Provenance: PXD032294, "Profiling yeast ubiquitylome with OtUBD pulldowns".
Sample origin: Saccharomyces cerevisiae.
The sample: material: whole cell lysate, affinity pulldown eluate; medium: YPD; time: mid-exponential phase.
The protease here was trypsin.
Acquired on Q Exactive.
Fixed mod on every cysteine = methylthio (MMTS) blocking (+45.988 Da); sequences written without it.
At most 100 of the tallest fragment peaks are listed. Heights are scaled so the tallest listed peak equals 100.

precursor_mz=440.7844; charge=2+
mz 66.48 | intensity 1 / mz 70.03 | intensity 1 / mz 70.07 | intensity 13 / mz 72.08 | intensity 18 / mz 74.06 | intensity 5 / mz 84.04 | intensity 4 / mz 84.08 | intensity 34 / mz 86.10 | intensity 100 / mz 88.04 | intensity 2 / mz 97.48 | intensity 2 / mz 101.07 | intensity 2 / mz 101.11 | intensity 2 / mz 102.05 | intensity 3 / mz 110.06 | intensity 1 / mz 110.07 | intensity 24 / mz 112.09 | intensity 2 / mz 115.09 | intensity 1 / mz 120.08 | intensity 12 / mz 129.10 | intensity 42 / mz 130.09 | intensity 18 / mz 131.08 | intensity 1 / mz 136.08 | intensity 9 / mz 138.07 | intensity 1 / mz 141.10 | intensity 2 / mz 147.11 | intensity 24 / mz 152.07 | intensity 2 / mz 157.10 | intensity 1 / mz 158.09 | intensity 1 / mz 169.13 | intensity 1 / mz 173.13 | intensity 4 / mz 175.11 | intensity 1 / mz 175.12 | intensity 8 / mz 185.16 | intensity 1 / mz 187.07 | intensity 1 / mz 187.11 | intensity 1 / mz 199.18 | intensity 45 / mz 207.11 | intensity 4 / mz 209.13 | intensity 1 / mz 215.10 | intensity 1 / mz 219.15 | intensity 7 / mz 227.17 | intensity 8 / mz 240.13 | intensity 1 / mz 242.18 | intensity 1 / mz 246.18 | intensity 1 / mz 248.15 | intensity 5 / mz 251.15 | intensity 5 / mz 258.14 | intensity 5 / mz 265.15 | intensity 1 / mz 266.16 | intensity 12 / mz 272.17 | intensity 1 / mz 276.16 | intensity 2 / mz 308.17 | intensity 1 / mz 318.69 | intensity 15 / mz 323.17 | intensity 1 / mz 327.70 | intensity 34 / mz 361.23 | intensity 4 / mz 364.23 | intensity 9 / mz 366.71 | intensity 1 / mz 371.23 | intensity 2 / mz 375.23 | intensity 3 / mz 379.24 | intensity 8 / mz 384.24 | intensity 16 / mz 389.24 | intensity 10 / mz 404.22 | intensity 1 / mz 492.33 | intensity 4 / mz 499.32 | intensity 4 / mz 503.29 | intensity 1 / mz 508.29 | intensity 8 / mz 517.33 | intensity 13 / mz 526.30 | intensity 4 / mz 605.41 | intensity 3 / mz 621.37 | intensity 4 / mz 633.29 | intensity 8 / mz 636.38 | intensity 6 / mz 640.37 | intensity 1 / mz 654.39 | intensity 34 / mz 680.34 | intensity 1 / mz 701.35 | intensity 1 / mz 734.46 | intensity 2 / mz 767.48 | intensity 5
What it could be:
- LLHKLEK - 0.99
Modifications: none | Molecular formula: C41H73N11O10 | Share of listed intensity explained: 78% | Backbone bonds with an ion: 6 of 6 | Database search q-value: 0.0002 | Protein: Eukaryotic peptide chain release factor GTP-binding subunit (SUP35, P05453) | Position in protein: 617-623 | Protein's organism: Saccharomyces cerevisiae | Neutral mass: 879.554 Da
Marked peaks: {"84.04": "immonium E-H2O", "84.08": "immonium K-NH3", "86.10": "immonium L/I", "101.11": "immonium K", "102.05": "immonium E", "110.07": "immonium H", "129.10": "y1-H2O+", "130.09": "y1-NH3+", "147.11": "y1+", "199.18": "a2+", "227.17": "b2+", "242.18": "int(KL)", "251.15": "int(LH)", "258.14": "y2-H2O+", "266.16": "int(HK)", "276.16": "y2+", "318.69": "y5-H2O++", "327.70": "y5++", "364.23": "b3+", "371.23": "y3-H2O+", "375.23": "y6-H2O++", "379.24": "int(LHK)", "384.24": "y6++", "389.24": "y3+", "492.33": "b4+", "499.32": "y4-H2O+", "508.29": "int(HKLE)", "517.33": "y4+", "605.41": "b5+", "636.38": "y5-H2O+", "654.39": "y5+", "734.46": "b6+", "767.48": "y6+"}